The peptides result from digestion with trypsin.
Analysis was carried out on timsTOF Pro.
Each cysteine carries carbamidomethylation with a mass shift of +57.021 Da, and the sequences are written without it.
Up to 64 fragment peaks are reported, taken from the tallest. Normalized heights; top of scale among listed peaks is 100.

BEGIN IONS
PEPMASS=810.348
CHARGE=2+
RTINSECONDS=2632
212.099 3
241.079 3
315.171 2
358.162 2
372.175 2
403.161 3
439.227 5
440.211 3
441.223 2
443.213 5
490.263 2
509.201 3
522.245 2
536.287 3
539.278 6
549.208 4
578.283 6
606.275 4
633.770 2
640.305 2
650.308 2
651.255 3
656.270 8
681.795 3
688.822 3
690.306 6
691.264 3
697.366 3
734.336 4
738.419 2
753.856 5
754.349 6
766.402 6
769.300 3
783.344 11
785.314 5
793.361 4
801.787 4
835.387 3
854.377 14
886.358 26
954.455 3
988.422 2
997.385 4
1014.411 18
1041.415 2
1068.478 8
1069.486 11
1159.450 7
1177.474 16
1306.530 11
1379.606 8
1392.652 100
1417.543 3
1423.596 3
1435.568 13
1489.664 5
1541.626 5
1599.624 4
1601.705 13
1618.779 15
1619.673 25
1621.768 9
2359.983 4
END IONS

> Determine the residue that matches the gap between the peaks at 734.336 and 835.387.
A residue mass of 101.048, that of threonine (T), matches the observed gap of 101.051.

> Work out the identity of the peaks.
ion	m/z
y4	509.201
y5 +F	656.270
y6 +E	785.314
y7 +T	886.358
y8 +Q	1014.411
y9 +Y	1177.474
y10 +E	1306.530
y11 +E	1435.568
b4	443.213
b5 +Y	606.275
b6 +Q	734.336
b7 +T	835.387
y8-NH3	997.385
y11-H2O	1417.543
a5	578.283
int LEE	372.175

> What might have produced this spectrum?
ALEEYQTEFDSCK
Posterior probability: 0.99
Likely also present: LNPNIDVAAQNCYK/2 at m/z 810.39, with b4 439.227, y6 783.344, y7 854.377, y9 1068.478, y12 1392.652